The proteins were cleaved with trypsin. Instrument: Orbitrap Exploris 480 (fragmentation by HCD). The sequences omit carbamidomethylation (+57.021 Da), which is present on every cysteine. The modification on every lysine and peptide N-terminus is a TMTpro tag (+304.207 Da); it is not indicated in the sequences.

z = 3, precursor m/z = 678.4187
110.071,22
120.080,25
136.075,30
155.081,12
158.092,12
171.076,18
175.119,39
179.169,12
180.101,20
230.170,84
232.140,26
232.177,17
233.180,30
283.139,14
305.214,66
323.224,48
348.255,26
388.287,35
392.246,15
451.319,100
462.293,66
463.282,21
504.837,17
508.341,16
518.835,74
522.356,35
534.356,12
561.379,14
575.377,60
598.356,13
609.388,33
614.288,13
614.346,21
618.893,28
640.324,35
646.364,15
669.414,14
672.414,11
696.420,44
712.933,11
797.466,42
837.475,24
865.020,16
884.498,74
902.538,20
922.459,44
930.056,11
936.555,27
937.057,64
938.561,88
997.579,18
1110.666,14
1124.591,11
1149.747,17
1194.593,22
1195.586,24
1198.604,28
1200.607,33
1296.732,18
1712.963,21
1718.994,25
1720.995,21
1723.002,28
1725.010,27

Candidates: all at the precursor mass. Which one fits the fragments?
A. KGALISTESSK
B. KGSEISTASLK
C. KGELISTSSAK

Choice C (KGELISTSSAK).

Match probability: 0.99
Peak annotations: y1+ at 451.319 | y2+ at 522.356 | y3+ at 609.388 | y4+ at 696.420 | y5+ at 797.466 | y6+ at 884.498 | y7+ at 997.579 | y8+ at 1110.666 | y10+ at 1296.732 | b3++ at 462.293 | b4++ at 518.835 | b5+ at 1149.747 | b5++ at 575.377 | b6++ at 618.893 | b7++ at 669.414 | b8++ at 712.933 | parent-H2O+++ at 672.414 | intact tag at 305.214